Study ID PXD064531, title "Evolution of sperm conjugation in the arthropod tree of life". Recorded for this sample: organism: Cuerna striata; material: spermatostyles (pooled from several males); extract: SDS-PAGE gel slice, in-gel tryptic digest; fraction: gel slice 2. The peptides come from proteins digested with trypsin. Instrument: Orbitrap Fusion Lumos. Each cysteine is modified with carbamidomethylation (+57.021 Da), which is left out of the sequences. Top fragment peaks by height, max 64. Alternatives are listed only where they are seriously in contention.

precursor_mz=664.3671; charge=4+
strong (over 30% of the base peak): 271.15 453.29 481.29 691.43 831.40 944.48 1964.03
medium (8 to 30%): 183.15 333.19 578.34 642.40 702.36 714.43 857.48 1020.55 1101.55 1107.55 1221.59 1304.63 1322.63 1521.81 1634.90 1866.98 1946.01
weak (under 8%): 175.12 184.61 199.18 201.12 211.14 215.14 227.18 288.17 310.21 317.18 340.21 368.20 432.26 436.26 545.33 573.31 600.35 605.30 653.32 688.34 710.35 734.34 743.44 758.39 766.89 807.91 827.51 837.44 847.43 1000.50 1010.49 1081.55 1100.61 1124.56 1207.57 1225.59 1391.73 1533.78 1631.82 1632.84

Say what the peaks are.
183.15,int. PL-CO
184.61,b3++
211.14,int. PL
271.15,b2
310.21,int. PLV
333.19,y2
340.21,a3
368.20,b3
432.26,y3
436.26,int. PPIQ
453.29,a4
481.29,b4
573.31,int. PPIQH
578.34,b5
605.30,int. PIQHE
642.40,y5
691.43,b6
702.36,int. PPIQHE
734.34,int. PIQHEE
743.44,y6
1020.55,y8
1391.73,y11
1521.81,b13
1634.90,b14
1866.98,y15
1946.01,y16-H2O
1964.03,y16

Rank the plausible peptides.
RNPLPLPPIQHEELYNTPLVWK [99%]

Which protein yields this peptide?
Uncharacterized protein (g.8931, A0A1B6F876, Cuerna arida), residues 9 to 30.

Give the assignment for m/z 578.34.
That peak, m/z 578.34, is b5: the first 5 residues (RNPLP), charge 1+.

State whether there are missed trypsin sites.
1: after R1.

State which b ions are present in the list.
b2, b3, b4, b5, b6, b13 and b14.